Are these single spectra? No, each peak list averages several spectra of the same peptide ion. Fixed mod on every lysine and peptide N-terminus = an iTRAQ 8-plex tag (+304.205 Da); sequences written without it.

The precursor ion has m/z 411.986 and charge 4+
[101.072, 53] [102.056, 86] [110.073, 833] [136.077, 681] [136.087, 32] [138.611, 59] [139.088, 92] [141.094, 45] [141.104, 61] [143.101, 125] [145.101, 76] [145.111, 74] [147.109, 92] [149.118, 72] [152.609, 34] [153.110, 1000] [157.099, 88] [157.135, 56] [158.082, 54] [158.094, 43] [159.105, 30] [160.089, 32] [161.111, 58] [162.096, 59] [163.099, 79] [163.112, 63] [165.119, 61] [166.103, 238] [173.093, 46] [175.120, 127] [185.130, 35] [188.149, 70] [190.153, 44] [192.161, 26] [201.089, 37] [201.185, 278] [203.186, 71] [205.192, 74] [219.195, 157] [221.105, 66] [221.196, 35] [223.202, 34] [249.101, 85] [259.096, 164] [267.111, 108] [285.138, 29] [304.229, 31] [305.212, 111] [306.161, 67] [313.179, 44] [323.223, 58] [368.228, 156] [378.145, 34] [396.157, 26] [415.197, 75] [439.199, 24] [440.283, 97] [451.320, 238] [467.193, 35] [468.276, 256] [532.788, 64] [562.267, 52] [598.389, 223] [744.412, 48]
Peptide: YLAEEHFK (secure, 99%)
Mods: only the fixed ones
Formula: C63[13C]14H117N17[15N]2O20
Matched intensity: 38%
Bond coverage: 5 of 7
Order not shown by the fragments: A3-E5
Assignments: 110.07 = immonium H | 136.08 = immonium Y | 468.28 = b(1) | 451.32 = y(1) | 598.39 = y(2) | 368.23 = y(3)^2 | 305.21 = cleaved tag | 440.28 = a(1) | 102.06 = immonium E | 532.79 = y(6)^2 | 467.19 = internal AEEH | 378.15 = internal EEH-H2O | 396.16 = internal EEH

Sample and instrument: The sample comes from Escherichia coli. The method of fragmentation was HCD.